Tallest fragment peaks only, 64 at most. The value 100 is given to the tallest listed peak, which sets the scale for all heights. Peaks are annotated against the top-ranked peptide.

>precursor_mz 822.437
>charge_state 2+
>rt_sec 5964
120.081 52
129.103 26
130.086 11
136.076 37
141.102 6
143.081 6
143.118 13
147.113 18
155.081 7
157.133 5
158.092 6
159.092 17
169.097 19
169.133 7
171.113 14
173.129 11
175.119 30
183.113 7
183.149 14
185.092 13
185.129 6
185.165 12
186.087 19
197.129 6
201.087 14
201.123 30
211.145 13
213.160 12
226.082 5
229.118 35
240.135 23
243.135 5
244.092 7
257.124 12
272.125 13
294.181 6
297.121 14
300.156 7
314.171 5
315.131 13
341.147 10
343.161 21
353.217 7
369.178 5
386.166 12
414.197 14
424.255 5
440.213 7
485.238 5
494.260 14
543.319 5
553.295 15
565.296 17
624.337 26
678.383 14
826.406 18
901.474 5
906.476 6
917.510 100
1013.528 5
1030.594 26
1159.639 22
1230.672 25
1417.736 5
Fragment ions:
| m/z | ion |
|---|---|
| 120.081 | Imm-F |
| 129.103 | y_1-H2O |
| 130.086 | y_1-NH3 |
| 141.102 | internal PA-CO |
| 143.081 | internal AA |
| 147.113 | y_1 |
| 157.133 | internal AL-CO |
| 158.092 | internal NA-CO |
| 169.097 | internal PA |
| 183.149 | internal LP-CO |
| 185.129 | internal AL |
| 186.087 | internal NA |
| 201.087 | internal AE |
| 201.123 | a_2 |
| 211.145 | internal LP |
| 226.082 | internal EN-H2O |
| 229.118 | b_2 |
| 240.135 | internal PAA |
| 243.135 | internal EL |
| 244.092 | internal EN |
| 257.124 | internal NAA |
| 272.125 | internal AAE |
| 294.181 | y_2 |
| 297.121 | internal ENA-H2O |
| 314.171 | internal AEL |
| 315.131 | internal ENA |
| 343.161 | b_3 |
| 353.217 | internal LPAA |
| 386.166 | internal ENAA |
| 414.197 | b_4 |
| 424.255 | internal PAALA |
| 485.238 | b_5 |
| 494.260 | y_4 |
| 553.295 | internal PAALAE |
| 565.296 | y_5 |
| 678.383 | y_6 |
| 917.510 | y_9 |
| 1030.594 | y_10 |
| 1159.639 | y_11 |
| 1230.672 | y_12 |
Possible identities: {"VENAAELPAALAEAFK": "99%"}
Chemical formula: C74H118N18O24
Monoisotopic mass: 1642.8566 Da
Intensity explained: 70%
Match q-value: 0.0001
Species: Phaeocystis antarctica
Measured neutral mass: 1642.859 Da
Order not fixed by the main ion series: V1-E2, P8-A10, E13-A14

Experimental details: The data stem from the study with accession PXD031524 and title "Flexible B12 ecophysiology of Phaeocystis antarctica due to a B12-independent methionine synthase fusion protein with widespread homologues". Species: Phaeocystis antarctica. The peptides result from digestion with trypsin. MS/MS acquired on Q Exactive.